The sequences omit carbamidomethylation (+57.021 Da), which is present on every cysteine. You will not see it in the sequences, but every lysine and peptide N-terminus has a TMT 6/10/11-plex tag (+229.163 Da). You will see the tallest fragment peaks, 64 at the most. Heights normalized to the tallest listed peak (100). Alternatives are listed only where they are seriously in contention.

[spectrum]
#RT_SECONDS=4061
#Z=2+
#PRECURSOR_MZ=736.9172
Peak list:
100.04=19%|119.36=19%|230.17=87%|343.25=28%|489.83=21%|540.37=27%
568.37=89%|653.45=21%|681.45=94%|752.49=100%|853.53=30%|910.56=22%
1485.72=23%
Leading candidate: LGPALATGNTVVM
Match confidence: 0.99
Lower-ranked matches: none
Modifications: only the fixed ones
Monoisotopic mass: 1471.8271 Da
Precursor error: -4.9 ppm
Matched intensity: 86%
Cleavages seen: 6 of 12
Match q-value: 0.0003
Precursor neutral mass: 1471.820 Da
Specificity: one end was not made by the enzyme
Residues the ladder does not order: G2-A4, N9-M13
Fragment matches:
- tag ion, 230.17
- b(1), 343.25
- a(4), 540.37
- b(4), 568.37
- a(5), 653.45
- b(5), 681.45
- b(6), 752.49
- b(7), 853.53
- b(8), 910.56

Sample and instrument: Origin (species): Danio rerio. Sample conditions: material: liver; time: 21 days exposure. Digestion of the proteins employed trypsin. For these measurements the instrument was Q Exactive.